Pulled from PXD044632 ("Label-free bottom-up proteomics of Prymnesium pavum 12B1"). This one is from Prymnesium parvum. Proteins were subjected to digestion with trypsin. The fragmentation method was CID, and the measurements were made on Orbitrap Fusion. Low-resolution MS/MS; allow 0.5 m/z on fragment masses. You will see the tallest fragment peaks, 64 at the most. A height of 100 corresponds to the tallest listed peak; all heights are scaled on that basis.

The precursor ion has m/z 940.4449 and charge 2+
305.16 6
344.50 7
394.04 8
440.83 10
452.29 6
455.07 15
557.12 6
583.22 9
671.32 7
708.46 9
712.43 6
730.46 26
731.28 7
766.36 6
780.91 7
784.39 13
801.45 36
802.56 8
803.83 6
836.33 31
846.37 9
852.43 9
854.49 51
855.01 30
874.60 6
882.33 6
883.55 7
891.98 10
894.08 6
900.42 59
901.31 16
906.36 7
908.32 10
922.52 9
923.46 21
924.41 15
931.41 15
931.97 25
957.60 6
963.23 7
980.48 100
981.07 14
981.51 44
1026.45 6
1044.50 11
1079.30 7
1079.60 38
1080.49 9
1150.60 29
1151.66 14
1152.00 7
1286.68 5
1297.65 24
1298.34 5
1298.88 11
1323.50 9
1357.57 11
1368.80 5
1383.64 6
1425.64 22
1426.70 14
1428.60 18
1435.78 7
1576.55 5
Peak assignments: 305.16 is y3, 452.29 is y4, 708.46 is y7, 836.33 is y9, 923.46 is y10, 980.48 is y11, 1079.60 is y12, 1150.60 is y13, 1297.65 is y14, 1368.80 is y15, 1425.64 is y16, 854.49 is y19 2+, 455.07 is b5, 583.22 is b7, 730.46 is b8, 801.45 is b9, 900.42 is b10, 957.60 is b11, 1044.50 is b12, 1286.68 is b15, 1357.57 is b16, 1428.60 is b17, 906.36 is y10-NH3, 712.43 is b8-H2O, 784.39 is b9-NH3, 882.33 is b10-H2O, 1026.45 is b12-H2O, 931.41 is p-H2O 2+, 731.28 is b8 13C, 802.56 is b9 13C, 901.31 is b10 13C, 924.41 is y10 13C, 1080.49 is y12 13C, 1151.66 is y13 13C, 1426.70 is y16 13C
Match: GDPNAGAFAVGSGANAAFASK (near certain, 99%)
PTMs: none | Theoretical neutral mass: 1878.8860 Da | Intensity explained: 69% | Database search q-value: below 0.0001 | Source protein: LOV domain-containing protein (AB1Y20_009768, A0AB34K2J2) | Location: 3621-3641 | Order not fixed by the main ion series: G1-D2, P3-A5, G13-A14, A19-K21